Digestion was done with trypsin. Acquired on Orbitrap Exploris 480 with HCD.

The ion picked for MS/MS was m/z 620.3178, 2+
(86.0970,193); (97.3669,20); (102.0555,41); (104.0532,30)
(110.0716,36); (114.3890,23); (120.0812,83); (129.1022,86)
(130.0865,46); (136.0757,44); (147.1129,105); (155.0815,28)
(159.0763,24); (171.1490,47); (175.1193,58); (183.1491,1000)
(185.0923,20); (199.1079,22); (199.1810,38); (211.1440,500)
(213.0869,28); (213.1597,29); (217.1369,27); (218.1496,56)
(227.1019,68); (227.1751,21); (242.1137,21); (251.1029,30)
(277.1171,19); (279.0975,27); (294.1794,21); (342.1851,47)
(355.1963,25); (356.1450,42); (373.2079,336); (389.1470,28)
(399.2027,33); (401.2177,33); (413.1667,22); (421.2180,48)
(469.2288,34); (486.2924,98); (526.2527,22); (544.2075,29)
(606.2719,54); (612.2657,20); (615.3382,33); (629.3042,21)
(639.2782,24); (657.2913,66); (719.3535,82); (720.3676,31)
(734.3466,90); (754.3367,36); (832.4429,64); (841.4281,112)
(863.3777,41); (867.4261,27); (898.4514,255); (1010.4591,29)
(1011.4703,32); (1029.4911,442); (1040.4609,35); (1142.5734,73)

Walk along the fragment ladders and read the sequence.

The uncharged mass of the precursor at m/z 620.3178 (2+) is 1238.621 Da.

y ladder from the C-terminus, baseline water + proton = 19.018:
y1 147.1129: +128.0951 = K
y3 373.2079: +226.0950 = a mass that would fit E + P
y4 486.2924: +113.0845 = L/I
y5 615.3382: +129.0458 = E
y7 841.4281: +226.0899 = a mass that would fit E + P
y8 898.4514: +57.0233 = G
y9 1029.4911: +131.0397 = M
y10 1142.5734: +113.0823 = L/I
Taking the last y ion from MH+ leaves 97.05 = P

Stepping through the b ions from the N-terminus, beginning from a proton (1.007):
b2 211.1440: +210.1367 = a mass that would fit L/I + P
b3 342.1851: +131.0411 = M
b4 399.2027: +57.0176 = G
b? 754.3367: +355.1340 = an open gap
b? 867.4261: +113.0894 = L/I
From: last b ion; to: whole peptide (MH+ - H2O); difference: 354.19 = an open gap

What the steps support is PLMG<226.0899>EL<226.0950>K; they leave the rest open. L = Leu or Ile.

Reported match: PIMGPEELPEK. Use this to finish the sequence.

226.0899: PE, 226.095 by calculation
226.0950: PE, 226.095 by calculation
Peptide mass: 1238.622 Da (calculated).

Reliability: high
Peak annotations: 147.1129: y1 +K, 373.2079: y3 +PE, 486.2924: y4 +L, 615.3382: y5 +E, 841.4281: y7 +PE, 421.2180: y7^2+, 898.4514: y8 +G, 1029.4911: y9 +M, 1142.5734: y10 +I, 211.1440: b2 +PI, 342.1851: b3 +M, 399.2027: b4 +G, 754.3367: b7 +PEE, 867.4261: b8 +L, 129.1022: y1-H2O, 130.0865: y1-NH3, 355.1963: y3-H2O, 183.1491: a2, 155.0815: internal-GP, 199.1079: internal-PE-CO, 227.1019: internal-PE, 356.1450: internal-PEE, 413.1667: internal-GPEE, 469.2288: internal-PEEL, 86.0970: immonium L/I, 102.0555: immonium E, 104.0532: immonium M